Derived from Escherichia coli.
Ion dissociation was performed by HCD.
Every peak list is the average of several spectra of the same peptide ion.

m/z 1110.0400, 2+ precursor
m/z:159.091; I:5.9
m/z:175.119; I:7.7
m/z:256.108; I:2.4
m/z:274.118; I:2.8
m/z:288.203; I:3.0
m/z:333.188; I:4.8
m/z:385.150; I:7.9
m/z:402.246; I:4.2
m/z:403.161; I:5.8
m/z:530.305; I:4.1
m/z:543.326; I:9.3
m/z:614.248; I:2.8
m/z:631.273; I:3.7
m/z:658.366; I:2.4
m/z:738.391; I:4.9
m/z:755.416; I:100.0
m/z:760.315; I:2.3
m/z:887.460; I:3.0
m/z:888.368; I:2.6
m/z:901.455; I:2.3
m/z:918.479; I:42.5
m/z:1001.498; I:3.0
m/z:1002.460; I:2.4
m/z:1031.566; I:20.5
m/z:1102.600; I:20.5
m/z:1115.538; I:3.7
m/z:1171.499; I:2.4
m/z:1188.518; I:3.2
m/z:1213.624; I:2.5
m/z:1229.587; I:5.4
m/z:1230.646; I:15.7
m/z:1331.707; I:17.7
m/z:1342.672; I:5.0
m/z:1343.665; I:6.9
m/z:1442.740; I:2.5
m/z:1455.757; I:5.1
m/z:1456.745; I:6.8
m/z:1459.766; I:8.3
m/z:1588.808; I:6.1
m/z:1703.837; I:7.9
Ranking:
* WSELDEQTQALYPQQNLR	99%
Modifications: none
Explained intensity: 80%
Organism: Escherichia coli
Stretches of unproven order: W1-S2, T8-Q9
Assigned peaks: {"159.09": "immonium W", "175.12": "y_1+", "256.11": "b_2-H2O+", "274.12": "b_2+", "288.20": "y_2+", "385.15": "b_3-H2O+", "402.25": "y_3+", "403.16": "b_3+", "530.31": "y_4+", "631.27": "b_5+", "658.37": "y_5+", "738.39": "y_6-NH3+", "755.42": "y_6+", "760.32": "b_6+", "888.37": "b_7+", "901.46": "y_7-NH3+", "918.48": "y_7+", "1031.57": "y_8+", "1102.60": "y_9+", "1171.50": "b_10-NH3+", "1188.52": "b_10+", "1213.62": "y_10-NH3+", "1331.71": "y_11+", "1442.74": "y_12-NH3+", "1459.77": "y_12+", "1588.81": "y_13+", "1703.84": "y_14+"}